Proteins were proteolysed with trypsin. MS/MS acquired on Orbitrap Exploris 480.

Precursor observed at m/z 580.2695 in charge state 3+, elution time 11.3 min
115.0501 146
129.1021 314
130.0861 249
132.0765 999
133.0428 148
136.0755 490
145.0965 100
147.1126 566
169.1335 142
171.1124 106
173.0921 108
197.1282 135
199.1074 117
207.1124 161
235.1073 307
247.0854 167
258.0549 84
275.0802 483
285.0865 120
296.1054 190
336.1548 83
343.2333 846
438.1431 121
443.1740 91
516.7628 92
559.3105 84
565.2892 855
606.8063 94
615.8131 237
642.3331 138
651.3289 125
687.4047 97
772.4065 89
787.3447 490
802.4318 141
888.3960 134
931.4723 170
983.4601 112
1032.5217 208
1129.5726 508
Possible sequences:
- NC[Carbamidomethyl]YATPTEDKTDPVK (high, 99%)
Modified residues: carbamidomethylation on C2 | Elemental formula: C73H115N19O28S | Calculated mass: 1737.7880 Da | Mass error: -0.7 ppm | Precursor neutral mass: 1737.787 Da
Assignments:
115.0501 146 ?
129.1021 314 y1-H2O
130.0861 249 y1-NH3
132.0765 999 ?
133.0428 148 C(cam) immonium
136.0755 490 Y immonium
145.0965 100 internal-AT-CO
147.1126 566 y1
169.1335 142 internal-PV-CO
171.1124 106 internal-TP-CO
173.0921 108 internal-AT
197.1282 135 internal-PV
199.1074 117 internal-TP
207.1124 161 internal-YA-CO
235.1073 307 internal-YA
247.0854 167 a2
258.0549 84 b2-NH3
275.0802 483 b2
285.0865 120 ?
296.1054 190 ?
336.1548 83 internal-YAT
343.2333 846 y3
438.1431 121 b3
443.1740 91 internal-PTED
516.7628 92 y9^2+
559.3105 84 y5
565.2892 855 y10^2+
606.8063 94 y11-H2O^2+
615.8131 237 y11^2+
642.3331 138 y12-H2O^2+
651.3289 125 y12^2+
687.4047 97 y6
772.4065 89 ?
787.3447 490 ?
802.4318 141 y7
888.3960 134 ?
931.4723 170 y8
983.4601 112 ?
1032.5217 208 y9
1129.5726 508 y10